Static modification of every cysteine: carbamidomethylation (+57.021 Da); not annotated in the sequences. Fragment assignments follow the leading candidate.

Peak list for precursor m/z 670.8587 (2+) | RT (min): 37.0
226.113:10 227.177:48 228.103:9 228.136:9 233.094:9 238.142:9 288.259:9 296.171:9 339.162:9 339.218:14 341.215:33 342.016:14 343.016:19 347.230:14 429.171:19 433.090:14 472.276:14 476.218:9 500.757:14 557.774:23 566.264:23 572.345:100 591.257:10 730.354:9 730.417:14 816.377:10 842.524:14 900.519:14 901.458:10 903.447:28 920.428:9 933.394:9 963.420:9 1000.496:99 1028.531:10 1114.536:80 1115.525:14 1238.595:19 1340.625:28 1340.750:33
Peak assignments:
y3 +LSK 347.230
y5 +PQ 572.345
y8 +SED 903.447
y9 +P 1000.496
y9²⁺ 500.757
y10 +N 1114.536
y10²⁺ 557.774
b2 +II 227.177
b3 +N 341.215
int(IN) 228.136
Peptide call: IINPSEDPQLSK [90%]
Mods: none
Calculated mass: 1339.6983 Da
Backbone bonds with an ion: 5 of 11
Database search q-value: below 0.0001
Protein match: 2-oxoisovalerate dehydrogenase subunit alpha, mitochondrial (bckdha, A0A8K9UVC5)
Location: 89-100
Species: Oncorhynchus mykiss
Neutral mass: 1339.703 Da

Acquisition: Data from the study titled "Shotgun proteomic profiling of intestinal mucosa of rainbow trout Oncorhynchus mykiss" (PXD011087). Source organism: Oncorhynchus mykiss. Sample details: material: posterior intestinal mucosa; treatment: Yersinia ruckeri biotype 1 (CSF007-82) bath exposure; time: 3 days post exposure; extract: FASP tryptic digest. The protein sample was treated with trypsin for digestion. The mass spectrometer used for acquisition was TripleTOF 5600.